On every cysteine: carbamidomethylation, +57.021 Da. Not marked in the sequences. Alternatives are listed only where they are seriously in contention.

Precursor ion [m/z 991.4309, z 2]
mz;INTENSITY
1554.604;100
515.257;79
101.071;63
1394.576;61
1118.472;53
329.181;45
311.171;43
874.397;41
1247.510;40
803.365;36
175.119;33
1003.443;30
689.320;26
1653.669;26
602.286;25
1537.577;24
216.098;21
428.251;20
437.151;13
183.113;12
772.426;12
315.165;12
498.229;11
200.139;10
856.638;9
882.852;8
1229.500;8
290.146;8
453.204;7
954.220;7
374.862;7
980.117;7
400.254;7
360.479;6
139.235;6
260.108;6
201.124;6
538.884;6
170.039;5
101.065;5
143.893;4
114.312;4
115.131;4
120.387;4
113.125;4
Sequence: LSQVCFEDEANSSPQDR 0.99
Modifications: only the fixed ones
Theoretical neutral mass: 1980.8483 Da
Error: -0.5 ppm
Explained intensity: 89%
Source protein: Nuclear pore complex protein Nup93 (nup93, Q7ZX96)
Order taken from the database: L1-S2, P14-Q15
Assigned peaks: y_1 at 175.119, y_2 at 290.146, y_4 at 515.257, y_5 at 602.286, y_6 at 689.320, y_7 at 803.365, y_8 at 874.397, y_9 at 1003.443, y_10 at 1118.472, y_11 at 1247.510, y_12 at 1394.576, y_13 at 1554.604, y_14 at 1653.669, b_2 at 201.124, b_3 at 329.181, b_4 at 428.251, y_4-NH3 at 498.229, y_11-H2O at 1229.500, y_13-NH3 at 1537.577, y_15-NH3++ at 882.852, b_2-H2O at 183.113, b_3-H2O at 311.171, a_4 at 400.254, int SQ at 216.098, int VC at 260.108, int SQV at 315.165, int CFE at 437.151, immonium Q at 101.071

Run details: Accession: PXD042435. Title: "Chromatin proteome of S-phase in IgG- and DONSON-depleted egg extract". Organism of origin: Xenopus laevis. Digestion: trypsin. Source instrument: Orbitrap Fusion Lumos.